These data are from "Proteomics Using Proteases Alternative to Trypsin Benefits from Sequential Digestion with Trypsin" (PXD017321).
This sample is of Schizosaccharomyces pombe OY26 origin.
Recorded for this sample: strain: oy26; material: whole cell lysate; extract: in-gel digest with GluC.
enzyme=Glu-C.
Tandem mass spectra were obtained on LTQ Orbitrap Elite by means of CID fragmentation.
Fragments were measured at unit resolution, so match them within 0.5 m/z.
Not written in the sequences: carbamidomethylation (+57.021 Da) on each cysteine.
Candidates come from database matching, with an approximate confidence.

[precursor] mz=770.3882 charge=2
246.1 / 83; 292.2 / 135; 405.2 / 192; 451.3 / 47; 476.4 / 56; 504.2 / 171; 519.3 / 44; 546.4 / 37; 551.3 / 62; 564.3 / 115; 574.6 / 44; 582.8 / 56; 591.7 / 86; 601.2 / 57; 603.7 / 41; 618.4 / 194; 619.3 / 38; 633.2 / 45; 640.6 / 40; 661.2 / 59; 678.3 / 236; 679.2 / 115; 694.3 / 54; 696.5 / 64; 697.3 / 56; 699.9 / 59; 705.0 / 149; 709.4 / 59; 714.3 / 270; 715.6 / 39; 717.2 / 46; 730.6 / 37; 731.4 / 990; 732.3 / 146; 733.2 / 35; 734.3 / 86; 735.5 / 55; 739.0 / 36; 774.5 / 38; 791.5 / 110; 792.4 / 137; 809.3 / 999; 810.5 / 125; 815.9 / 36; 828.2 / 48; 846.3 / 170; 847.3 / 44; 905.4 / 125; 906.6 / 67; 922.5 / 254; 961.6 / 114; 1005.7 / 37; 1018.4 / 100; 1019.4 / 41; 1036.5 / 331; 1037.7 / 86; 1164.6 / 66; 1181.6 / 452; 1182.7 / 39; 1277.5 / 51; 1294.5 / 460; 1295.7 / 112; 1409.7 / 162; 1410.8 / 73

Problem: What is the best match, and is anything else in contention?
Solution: {"YQLVNIDDGYLNL": "99%"}

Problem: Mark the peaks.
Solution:
m/z 246.1: y2
m/z 292.2: b2
m/z 405.2: b3
m/z 476.4: a4
m/z 504.2: b4
m/z 601.2: b5-NH3
m/z 618.4: b5
m/z 619.3: b5 13C
m/z 694.3: y6
m/z 714.3: b6-NH3
m/z 731.4: b6
m/z 732.3: b6 13C
m/z 792.4: y7-NH3
m/z 809.3: y7
m/z 810.5: y7 13C
m/z 846.3: b7
m/z 847.3: b7 13C
m/z 905.4: y8-NH3
m/z 906.6: y8-NH3 13C
m/z 922.5: y8
m/z 961.6: b8
m/z 1018.4: b9
m/z 1036.5: y9
m/z 1037.7: y9 13C
m/z 1164.6: b10-NH3
m/z 1181.6: b10
m/z 1182.7: b10 13C
m/z 1277.5: b11-NH3
m/z 1294.5: b11
m/z 1295.7: b11 13C